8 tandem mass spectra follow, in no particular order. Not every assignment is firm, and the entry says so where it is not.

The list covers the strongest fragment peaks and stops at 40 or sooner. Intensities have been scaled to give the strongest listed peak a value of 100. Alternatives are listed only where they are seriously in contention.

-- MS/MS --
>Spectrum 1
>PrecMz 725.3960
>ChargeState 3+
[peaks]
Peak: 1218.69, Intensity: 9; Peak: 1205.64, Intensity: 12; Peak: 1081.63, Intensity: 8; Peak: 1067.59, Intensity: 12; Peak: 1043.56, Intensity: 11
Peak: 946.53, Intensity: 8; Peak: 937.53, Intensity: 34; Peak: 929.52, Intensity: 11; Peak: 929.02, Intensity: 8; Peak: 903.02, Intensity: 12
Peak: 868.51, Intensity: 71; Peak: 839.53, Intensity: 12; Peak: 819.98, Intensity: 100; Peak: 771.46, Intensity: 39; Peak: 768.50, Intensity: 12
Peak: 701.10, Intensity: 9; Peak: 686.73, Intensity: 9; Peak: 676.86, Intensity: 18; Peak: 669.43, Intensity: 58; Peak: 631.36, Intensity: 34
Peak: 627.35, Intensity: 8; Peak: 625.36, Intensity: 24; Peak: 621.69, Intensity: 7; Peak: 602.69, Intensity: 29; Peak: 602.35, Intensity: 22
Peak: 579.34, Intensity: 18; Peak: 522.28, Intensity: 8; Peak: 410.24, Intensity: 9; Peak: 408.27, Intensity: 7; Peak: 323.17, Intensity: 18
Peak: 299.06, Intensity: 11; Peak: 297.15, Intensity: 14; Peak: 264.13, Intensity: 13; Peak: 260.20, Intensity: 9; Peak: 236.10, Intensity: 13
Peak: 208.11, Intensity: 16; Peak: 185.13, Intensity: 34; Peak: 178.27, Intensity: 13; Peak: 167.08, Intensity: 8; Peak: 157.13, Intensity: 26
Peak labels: {"260.20": "y2", "669.43": "y6", "768.50": "y7", "839.53": "y8", "1081.63": "y10", "1218.69": "y11", "771.46": "y14++", "819.98": "y15++", "868.51": "y16++", "185.13": "b2", "903.02": "y17-H3PO4++", "946.53": "y18-H3PO4++", "157.13": "a2", "297.15": "int. PAQ", "410.24": "int. PAQL"}
Top hit: IASS(ph)PPPLIHNQAVPAQLLK [fairly high, 90%] / IAS(ph)SPPPLIHNQAVPAQLLK [very low, 5%]
Positional isomers that this scan does not fully resolve.

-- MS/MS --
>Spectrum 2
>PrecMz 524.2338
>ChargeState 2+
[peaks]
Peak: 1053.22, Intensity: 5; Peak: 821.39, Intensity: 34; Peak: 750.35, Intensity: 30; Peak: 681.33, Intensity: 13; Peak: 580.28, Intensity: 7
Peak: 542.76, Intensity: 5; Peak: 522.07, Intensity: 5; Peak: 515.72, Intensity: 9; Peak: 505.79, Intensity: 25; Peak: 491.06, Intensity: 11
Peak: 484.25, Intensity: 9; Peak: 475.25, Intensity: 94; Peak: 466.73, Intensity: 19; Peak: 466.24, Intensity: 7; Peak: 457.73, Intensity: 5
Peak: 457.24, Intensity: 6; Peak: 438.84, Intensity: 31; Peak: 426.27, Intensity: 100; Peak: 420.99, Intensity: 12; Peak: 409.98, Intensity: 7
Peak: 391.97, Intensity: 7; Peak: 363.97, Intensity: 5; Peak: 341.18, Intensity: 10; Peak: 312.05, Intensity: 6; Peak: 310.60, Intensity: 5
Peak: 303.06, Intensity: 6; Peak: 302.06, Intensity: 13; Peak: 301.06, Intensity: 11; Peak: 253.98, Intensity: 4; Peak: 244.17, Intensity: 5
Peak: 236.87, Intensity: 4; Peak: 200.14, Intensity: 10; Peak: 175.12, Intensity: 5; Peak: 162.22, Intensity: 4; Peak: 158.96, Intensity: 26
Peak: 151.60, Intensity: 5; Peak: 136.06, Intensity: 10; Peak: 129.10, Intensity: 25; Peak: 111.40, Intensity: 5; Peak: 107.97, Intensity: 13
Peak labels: {"175.12": "y1", "466.24": "y3", "580.28": "y4", "681.33": "y5", "200.14": "b2", "750.35": "y6-H3PO4", "821.39": "y7-H3PO4", "484.25": "b5-H3PO4", "475.25": "parent-H3PO4++", "515.72": "parent-NH3++"}
Top hit: KAS(ph)TNQYR [fairly high, 95%]

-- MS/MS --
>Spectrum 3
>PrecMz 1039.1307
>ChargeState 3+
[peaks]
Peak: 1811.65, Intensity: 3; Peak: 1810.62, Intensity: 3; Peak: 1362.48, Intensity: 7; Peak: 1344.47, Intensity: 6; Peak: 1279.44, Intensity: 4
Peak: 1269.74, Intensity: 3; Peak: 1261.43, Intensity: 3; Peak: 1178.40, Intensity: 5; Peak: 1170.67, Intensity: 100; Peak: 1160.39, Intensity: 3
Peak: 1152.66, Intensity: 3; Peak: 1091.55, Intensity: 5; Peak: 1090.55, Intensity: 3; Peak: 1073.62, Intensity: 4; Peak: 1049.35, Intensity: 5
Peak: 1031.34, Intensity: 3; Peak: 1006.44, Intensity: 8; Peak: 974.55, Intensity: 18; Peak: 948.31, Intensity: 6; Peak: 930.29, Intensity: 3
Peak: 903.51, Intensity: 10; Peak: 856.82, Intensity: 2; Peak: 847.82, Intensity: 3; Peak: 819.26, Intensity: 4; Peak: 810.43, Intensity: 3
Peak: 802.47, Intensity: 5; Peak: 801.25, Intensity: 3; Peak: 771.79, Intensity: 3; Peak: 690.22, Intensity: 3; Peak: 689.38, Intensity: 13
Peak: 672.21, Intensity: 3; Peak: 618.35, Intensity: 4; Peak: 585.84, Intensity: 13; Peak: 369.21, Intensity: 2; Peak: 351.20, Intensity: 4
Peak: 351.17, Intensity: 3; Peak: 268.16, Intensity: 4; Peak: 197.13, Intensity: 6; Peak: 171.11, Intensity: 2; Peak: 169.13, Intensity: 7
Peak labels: {"618.35": "y5", "689.38": "y6", "802.47": "y7", "903.51": "y8", "974.55": "y9", "1073.62": "y10", "1170.67": "y11", "585.84": "y11++", "1269.74": "y12", "690.22": "b7", "819.26": "b8", "948.31": "b9", "1049.35": "b10", "1178.40": "b11", "1279.44": "b12", "1152.66": "y11-H2O", "672.21": "b7-H2O", "801.25": "b8-H2O", "930.29": "b9-H2O", "1031.34": "b10-H2O", "1160.39": "b11-H2O", "1261.43": "b12-H2O", "1362.48": "b13-H3PO4", "169.13": "int. VP-CO", "171.11": "int. VA", "197.13": "int. VP", "268.16": "int. PVA", "369.21": "int. PVAT"}
Top hit: GSGEDDEEETETT(ph)PTSTVPVATIAQETLK [low, 55%] / GSGEDDEEETETTPTS(ph)TVPVATIAQETLK [very low, 20%] / GSGEDDEEETETTPT(ph)STVPVATIAQETLK [very low, 10%]
Positional isomers that this scan does not fully resolve.

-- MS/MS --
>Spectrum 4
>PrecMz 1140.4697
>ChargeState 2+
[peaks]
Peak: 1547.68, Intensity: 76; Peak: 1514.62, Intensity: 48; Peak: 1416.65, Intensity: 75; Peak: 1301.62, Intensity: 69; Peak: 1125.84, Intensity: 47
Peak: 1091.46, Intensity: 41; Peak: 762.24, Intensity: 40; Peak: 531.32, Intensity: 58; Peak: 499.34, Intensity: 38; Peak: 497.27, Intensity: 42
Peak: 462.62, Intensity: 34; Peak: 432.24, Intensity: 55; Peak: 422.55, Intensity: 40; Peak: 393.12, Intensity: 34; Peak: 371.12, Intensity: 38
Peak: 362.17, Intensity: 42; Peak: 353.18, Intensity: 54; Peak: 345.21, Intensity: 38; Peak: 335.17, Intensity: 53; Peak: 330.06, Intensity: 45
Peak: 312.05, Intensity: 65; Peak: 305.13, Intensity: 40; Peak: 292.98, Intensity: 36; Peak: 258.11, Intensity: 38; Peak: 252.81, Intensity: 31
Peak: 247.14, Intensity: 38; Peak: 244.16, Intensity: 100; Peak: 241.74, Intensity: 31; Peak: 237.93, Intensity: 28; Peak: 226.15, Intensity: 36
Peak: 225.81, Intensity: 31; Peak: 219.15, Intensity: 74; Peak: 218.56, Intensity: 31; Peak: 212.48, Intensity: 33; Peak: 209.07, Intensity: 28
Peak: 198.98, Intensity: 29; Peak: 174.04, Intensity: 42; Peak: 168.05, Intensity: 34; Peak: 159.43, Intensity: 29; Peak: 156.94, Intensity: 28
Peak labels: none made
Top hit: no reliable match

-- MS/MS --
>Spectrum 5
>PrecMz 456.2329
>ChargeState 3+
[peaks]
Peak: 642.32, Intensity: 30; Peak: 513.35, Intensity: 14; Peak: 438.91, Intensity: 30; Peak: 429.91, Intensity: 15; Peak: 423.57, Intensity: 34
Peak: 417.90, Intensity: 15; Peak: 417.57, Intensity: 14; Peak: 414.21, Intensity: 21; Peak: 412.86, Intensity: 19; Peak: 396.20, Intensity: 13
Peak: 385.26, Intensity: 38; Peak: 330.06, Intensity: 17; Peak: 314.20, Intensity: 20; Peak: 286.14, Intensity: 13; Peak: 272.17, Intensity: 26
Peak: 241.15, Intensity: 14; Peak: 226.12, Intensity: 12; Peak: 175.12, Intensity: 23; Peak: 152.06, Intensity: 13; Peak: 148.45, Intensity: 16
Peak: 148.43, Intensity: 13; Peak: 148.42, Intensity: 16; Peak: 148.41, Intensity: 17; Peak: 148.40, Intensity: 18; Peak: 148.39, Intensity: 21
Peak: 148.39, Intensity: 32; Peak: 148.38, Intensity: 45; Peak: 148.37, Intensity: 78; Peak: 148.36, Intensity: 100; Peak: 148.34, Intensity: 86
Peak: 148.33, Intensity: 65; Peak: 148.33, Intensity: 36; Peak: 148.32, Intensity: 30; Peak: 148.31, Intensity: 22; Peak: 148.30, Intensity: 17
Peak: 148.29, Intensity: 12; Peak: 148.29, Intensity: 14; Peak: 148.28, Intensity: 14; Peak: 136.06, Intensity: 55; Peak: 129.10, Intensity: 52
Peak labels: {"175.12": "y1", "272.17": "y2", "385.26": "y3", "513.35": "y4", "314.20": "y5++", "414.21": "b4-H3PO4", "642.32": "b6-H3PO4", "423.57": "parent-H3PO4+++"}
Top hit: RSST(ph)IDNKLPR [low, 40%] / RSS(ph)TIDNKLPR [very low, 35%] / RS(ph)STIDNKLPR [very low, 20%]
Positional isomers that this scan does not fully resolve.

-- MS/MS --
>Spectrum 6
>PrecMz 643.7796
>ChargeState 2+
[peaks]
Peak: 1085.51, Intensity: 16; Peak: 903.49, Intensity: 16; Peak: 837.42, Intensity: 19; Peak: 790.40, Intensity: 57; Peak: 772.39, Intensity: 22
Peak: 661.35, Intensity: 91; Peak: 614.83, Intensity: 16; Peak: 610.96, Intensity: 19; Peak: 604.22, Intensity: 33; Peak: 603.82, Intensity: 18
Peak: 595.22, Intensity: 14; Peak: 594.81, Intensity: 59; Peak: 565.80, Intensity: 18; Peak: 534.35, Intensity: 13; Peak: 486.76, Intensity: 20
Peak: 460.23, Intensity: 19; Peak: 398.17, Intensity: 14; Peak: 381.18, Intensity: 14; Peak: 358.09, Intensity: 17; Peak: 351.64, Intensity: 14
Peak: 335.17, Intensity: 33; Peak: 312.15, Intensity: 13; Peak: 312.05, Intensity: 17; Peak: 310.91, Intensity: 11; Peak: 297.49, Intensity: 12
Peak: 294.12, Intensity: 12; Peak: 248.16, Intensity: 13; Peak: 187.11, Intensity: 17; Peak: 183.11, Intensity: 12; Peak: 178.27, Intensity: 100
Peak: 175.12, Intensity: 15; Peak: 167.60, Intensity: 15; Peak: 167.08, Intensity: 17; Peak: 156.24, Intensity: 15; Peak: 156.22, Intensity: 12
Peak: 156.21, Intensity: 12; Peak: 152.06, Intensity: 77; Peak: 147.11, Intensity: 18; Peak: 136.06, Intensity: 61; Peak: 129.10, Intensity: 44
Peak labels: {"147.11": "y1", "248.16": "y2", "661.35": "y6", "790.40": "y7", "903.49": "y8", "129.10": "y1-H2O", "772.39": "y7-H2O", "486.76": "y9-H3PO4++"}
Top hit: ESS(ph)LEGQDLTK [medium, 65%] / ES(ph)SLEGQDLTK [very low, 35%]
Positional isomers that this scan does not fully resolve.

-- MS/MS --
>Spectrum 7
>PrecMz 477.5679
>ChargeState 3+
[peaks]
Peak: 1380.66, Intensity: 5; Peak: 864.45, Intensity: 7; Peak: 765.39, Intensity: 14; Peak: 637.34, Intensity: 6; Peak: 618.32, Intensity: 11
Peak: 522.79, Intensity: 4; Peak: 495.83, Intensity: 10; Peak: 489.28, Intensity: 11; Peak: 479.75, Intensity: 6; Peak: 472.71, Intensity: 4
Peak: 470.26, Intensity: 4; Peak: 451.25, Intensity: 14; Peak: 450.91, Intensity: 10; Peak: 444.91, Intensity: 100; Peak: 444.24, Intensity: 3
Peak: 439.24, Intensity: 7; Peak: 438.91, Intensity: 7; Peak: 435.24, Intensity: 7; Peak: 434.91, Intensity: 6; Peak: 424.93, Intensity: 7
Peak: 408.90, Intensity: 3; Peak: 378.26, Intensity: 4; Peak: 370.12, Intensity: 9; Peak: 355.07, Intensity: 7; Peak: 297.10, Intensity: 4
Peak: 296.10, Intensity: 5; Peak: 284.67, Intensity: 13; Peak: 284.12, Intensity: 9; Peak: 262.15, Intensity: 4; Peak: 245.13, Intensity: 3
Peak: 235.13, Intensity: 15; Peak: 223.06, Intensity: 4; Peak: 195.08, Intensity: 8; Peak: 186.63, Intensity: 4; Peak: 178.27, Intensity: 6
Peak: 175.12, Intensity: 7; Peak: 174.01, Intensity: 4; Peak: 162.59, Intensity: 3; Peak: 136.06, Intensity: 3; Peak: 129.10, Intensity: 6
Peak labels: {"175.12": "y1", "262.15": "y2", "489.28": "y4", "618.32": "y5", "765.39": "y6", "864.45": "y7", "284.12": "b4++", "245.13": "y2-NH3", "235.13": "b4-H3PO4++", "284.67": "b5-H3PO4++", "479.75": "b8-H3PO4++", "444.91": "parent-H3PO4+++"}
Top hit: RRSS(ph)VFENISR [medium, 65%] / RRS(ph)SVFENISR [very low, 35%]
Positional isomers that this scan does not fully resolve.

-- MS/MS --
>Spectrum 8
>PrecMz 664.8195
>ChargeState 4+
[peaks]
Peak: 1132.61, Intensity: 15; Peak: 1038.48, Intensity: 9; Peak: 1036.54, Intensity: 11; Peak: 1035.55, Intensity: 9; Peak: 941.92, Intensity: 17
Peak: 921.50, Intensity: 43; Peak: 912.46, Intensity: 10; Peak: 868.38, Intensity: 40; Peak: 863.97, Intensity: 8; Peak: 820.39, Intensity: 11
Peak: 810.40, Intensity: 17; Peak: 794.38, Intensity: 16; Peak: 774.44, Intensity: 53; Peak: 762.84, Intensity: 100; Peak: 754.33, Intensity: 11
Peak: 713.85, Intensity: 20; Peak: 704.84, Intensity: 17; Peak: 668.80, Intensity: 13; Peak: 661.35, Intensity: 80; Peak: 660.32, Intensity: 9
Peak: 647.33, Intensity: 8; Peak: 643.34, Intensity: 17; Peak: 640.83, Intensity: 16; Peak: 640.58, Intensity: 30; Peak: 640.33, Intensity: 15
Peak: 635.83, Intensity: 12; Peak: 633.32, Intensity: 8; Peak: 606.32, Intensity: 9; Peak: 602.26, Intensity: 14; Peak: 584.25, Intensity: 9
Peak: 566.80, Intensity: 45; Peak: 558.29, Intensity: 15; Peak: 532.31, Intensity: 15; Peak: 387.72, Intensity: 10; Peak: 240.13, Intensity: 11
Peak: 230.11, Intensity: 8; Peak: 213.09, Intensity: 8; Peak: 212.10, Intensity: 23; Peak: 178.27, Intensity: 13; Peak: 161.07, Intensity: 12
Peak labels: none made
Top hit: no confident match

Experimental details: Species in the dataset: Saccharomyces cerevisiae and Homo sapiens. Mass spectrometer: Orbitrap Fusion Lumos.